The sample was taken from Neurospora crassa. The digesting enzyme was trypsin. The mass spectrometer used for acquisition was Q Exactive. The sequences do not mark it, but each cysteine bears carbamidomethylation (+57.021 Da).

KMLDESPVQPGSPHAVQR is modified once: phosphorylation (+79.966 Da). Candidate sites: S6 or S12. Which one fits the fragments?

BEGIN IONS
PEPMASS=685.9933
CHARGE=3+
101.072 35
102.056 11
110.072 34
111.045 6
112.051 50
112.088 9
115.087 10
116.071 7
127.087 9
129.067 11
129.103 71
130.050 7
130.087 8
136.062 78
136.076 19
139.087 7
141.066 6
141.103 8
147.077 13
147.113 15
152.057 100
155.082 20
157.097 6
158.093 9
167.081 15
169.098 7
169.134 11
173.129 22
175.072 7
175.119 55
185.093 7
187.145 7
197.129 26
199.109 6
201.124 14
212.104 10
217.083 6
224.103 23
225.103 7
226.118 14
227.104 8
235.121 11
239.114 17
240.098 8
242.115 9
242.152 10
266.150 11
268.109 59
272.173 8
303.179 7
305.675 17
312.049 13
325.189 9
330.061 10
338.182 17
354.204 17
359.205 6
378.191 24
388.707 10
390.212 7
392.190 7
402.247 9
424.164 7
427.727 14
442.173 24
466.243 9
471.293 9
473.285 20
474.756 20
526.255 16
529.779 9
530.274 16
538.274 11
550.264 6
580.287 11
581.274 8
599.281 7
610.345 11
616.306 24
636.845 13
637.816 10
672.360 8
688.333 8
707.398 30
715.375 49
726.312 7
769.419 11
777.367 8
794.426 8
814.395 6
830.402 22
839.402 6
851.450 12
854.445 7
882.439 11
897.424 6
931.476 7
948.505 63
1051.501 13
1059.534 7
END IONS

Localized to S6: KMLDES[+79.9663]PVQPGSPHAVQR. Take y_9^2+ at 474.756, y_12^2+ at 636.845 and y_9 at 948.505: this evidence fits S6 and not S12.

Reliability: very strong
Explained peaks:
- y_1, 175.119
- y_2, 303.179
- y_3, 402.247
- y_4, 473.285
- y_5, 610.345
- y_5^2+, 305.675
- y_6, 707.398
- y_6^2+, 354.204
- y_7, 794.426
- y_8, 851.450
- y_9, 948.505
- y_9^2+, 474.756
- y_12^2+, 636.845
- y_1-NH3, 158.093
- y_9-NH3, 931.476
- y_9-NH3^2+, 466.243
- y_10-NH3, 1059.534
- y_10-H2O^2+, 529.779
- y_10-NH3^2+, 530.274
- b_7-H3PO4^2+, 392.190
- b_8-H3PO4, 882.439
- internal-PGS-H2O, 224.103
- internal-PGS, 242.115
- internal-PVQ, 325.189
- immonium Q, 101.072
- immonium E, 102.056
- immonium H, 110.072
- immonium R-NH3, 112.088